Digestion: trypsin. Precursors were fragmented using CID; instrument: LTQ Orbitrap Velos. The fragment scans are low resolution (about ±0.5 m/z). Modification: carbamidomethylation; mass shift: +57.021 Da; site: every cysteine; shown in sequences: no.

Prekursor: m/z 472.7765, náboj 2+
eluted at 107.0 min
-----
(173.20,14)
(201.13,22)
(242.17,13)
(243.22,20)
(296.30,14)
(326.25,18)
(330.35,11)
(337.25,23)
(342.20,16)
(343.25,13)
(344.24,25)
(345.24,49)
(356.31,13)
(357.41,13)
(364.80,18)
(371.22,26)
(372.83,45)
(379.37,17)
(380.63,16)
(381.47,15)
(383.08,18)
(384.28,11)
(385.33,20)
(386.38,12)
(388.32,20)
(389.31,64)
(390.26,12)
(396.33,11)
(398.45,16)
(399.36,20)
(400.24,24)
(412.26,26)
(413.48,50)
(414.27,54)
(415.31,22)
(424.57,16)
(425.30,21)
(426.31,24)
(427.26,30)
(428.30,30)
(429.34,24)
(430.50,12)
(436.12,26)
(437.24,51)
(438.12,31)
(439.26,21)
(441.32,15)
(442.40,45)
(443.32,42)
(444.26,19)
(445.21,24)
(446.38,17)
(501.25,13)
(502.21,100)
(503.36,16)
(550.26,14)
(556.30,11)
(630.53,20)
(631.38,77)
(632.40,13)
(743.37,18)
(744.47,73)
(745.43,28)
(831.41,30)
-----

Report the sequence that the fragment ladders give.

The precursor at m/z 472.7765, charge 2+, has a neutral mass of 943.538 Da.

y series | from C-terminus | start H2O + H+ (19.018):
y ion 242.17: +223.15 = an open gap
y ion 389.31: +147.14 = F
y ion 502.21: +112.90 = L/I
y ion 631.38: +129.17 = E
y ion 744.47: +113.09 = L/I
y ion 831.41: +86.94 = S
Mass difference, last y ion to MH+: 113.14 = L/I

Series: b; read from: N-terminus; start: a proton (1.007):
b2 201.13: +200.12 = possibly A + E, or L/I + S, or T + V (order not shown)
b ion 556.30: +355.17 = an open gap
From the end of the b ladder to the whole peptide (MH+, less water): 370.24 = an open gap

So far the sequence reads LSLELF{223.15}, with masses in place of the unread parts. Read L as L or I.

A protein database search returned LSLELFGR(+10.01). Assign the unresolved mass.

GR(+10.01) weighs 223.131, for the gap of 223.15.
The peptide's calculated mass is 943.537 Da.

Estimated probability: 0.90
Ions assigned: a2 173.20, b2 201.13, y2 242.17, b3-H2O 296.30, y3-H2O 371.22, y6++ 372.83, y3 389.31, y3 13C 390.26, b4-H2O 425.30, y4 502.21, y4 13C 503.36, b5 556.30, y5 631.38, y5 13C 632.40, y6 744.47, y6 13C 745.43, y7 831.41